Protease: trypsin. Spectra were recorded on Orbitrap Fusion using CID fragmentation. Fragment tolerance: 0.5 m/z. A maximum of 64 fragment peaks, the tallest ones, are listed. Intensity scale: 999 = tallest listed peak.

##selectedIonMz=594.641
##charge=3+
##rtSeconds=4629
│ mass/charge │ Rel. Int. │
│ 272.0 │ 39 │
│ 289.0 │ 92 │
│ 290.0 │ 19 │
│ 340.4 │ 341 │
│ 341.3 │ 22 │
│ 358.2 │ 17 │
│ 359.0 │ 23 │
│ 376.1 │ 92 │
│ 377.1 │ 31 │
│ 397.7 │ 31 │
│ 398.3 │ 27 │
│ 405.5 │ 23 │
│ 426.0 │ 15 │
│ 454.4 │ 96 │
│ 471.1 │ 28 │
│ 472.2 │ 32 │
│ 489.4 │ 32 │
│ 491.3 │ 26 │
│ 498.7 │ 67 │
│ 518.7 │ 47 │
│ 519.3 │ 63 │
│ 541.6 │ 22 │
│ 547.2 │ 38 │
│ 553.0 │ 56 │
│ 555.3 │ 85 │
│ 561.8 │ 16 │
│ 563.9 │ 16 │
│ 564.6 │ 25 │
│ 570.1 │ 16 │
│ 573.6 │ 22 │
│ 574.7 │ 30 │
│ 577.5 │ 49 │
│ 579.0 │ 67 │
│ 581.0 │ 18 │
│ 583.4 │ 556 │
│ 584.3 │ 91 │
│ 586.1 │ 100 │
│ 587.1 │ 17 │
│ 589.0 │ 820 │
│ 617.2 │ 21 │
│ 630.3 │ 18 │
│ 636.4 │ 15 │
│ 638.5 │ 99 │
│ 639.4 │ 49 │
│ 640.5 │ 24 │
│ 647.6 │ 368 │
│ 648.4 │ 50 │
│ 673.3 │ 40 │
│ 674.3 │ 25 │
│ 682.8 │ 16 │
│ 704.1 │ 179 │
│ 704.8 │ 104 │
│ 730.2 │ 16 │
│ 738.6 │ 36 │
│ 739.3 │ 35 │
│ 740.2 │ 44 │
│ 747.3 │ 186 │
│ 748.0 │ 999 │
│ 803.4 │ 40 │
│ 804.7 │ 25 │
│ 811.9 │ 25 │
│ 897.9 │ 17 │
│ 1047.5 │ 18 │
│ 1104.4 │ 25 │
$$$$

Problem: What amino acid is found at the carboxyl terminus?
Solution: That is lysine (K).

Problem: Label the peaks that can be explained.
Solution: y5++ at 454.4; y6++ at 518.7; y7++ at 583.4; y8++ at 647.6; y10++ at 747.3; b2+ at 289.0; b4+ at 489.4; b5+ at 617.2; y8-H2O++ at 638.5; b2-NH3+ at 272.0; b4-H2O+ at 471.1; b4-NH3+ at 472.2; y3++ or y6-H2O+++ at 340.4; b3+ or y1+ at 376.1; y9++ or b11++ at 704.1; prec-H2O+++ at 589.0

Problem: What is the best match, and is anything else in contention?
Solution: C[+57.0215]QSLQEELDFRK[+229.1629]
Est. probability: 99%

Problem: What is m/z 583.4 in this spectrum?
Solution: Ion: y7++. m/z: 583.4. Corresponds to the last 7 residues (EELDFRK), charge 2+.

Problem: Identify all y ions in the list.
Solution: y5, y6, y7, y8 and y10.

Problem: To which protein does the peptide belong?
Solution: Lamin-B2 (LMNB2, Q03252), residues 212 to 223.